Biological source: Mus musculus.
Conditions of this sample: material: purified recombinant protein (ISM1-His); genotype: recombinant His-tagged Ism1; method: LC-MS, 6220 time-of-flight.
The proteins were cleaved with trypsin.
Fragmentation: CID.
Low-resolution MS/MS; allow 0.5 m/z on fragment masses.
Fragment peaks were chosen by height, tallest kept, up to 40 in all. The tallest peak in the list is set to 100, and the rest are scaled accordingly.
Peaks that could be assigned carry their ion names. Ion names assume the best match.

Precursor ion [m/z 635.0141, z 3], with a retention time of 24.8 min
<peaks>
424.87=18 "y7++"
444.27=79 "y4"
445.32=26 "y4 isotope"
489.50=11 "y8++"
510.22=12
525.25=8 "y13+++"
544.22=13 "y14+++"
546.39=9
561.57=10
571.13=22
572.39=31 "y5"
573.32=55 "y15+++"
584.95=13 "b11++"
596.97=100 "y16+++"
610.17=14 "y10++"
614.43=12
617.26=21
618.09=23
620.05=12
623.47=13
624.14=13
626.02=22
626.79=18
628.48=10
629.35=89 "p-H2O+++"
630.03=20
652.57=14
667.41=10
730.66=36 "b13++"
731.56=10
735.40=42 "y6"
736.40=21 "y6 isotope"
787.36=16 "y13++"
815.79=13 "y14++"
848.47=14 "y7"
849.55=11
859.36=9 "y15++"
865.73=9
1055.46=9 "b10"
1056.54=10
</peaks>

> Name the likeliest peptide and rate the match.
DASGPKEKLEIYKPTAR
Est. probability: 99%

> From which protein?
Isthmin-1 (Ism1, A2ATD1), residues 340 to 356.